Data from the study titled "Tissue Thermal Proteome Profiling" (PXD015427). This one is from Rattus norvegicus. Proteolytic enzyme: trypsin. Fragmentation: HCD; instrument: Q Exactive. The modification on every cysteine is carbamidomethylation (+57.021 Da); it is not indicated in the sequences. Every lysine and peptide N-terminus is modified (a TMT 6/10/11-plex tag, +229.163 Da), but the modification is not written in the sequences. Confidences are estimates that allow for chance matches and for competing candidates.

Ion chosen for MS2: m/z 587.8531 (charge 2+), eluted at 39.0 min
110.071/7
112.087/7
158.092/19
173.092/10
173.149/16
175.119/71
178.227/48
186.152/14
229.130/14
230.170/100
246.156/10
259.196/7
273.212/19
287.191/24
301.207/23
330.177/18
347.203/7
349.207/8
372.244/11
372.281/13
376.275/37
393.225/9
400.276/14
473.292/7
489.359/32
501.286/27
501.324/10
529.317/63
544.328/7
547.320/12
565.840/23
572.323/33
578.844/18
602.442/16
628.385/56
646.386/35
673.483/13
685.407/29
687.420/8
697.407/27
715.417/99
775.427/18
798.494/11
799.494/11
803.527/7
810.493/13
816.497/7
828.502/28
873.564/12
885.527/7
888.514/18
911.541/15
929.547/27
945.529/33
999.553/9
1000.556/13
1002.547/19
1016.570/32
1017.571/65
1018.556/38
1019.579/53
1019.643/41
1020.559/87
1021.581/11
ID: GLEVSITAR
Estimated confidence: 0.99
Modifications: only the fixed ones; Formula: C48[13C]4H92N13[15N]O16; Mass error: -0.3 ppm; Protein match: Complement C3 (C3, P01026); Location: 250-258; Precursor neutral mass: 1173.692 Da
Assigned peaks:
whole tag 230.170
b5 715.417
y1 175.119
b3 529.317
b4 628.385
y6 646.386
b6 828.502
b5-H2O 697.407
b7 929.547
b1 287.191
y1-NH3 158.092
precursor-H2O++ 578.844
y8 888.514
y7 775.427
y3-NH3 330.177
b7-H2O 911.541
y2-NH3 229.130
b2 400.276
b6-H2O 810.493
a2 372.281
y5 547.320
y2 246.156
a3 501.324
a5 687.420
R-NH3 immonium 112.087
a1 259.196
y3 347.203